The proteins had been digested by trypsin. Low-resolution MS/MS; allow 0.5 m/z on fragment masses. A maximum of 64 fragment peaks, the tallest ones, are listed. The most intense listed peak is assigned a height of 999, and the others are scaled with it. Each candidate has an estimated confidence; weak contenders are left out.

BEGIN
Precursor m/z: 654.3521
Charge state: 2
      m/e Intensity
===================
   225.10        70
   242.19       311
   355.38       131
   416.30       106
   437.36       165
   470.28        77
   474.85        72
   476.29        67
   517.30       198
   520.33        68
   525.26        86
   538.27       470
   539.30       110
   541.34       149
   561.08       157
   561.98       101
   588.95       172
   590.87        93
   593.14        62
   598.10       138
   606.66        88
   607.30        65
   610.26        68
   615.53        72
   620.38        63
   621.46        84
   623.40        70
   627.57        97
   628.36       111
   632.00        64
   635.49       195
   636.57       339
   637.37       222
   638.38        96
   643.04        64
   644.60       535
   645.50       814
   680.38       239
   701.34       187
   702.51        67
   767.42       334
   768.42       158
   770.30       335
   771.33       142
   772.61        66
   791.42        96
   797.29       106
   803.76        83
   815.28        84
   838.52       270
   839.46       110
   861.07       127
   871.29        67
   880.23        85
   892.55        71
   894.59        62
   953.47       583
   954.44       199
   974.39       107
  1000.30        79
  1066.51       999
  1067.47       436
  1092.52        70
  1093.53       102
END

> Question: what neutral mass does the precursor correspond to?
From (m/z − 1.00728) × 2 we get 1306.690 Da.

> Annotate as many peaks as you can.
ion	m/z
b2-NH3+	225.10
b2+	242.19
b3+	355.38
y3+	416.30
b4+	470.28
y4+	517.30
b5+	541.34
y10++	598.10
b6-H2O+	610.26
b6+	628.36
prec-H2O++	645.50
y5+	680.38
y6+	767.42
y6+ M+1	768.42
b7+	791.42
y7+	838.52
y7+ M+1	839.46
b8+	892.55
y8+	953.47
y8+ M+1	954.44
y9+	1066.51
y9+ M+1	1067.47

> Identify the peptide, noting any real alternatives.
LQIDASYTQLR
Confidence in the match: 99%

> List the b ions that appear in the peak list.
b2, b3, b4, b5, b6, b7 and b8.

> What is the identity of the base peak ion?
The ion observed at m/z 1066.51 is y9+. It represents the last 9 residues (IDASYTQLR), charge 1+.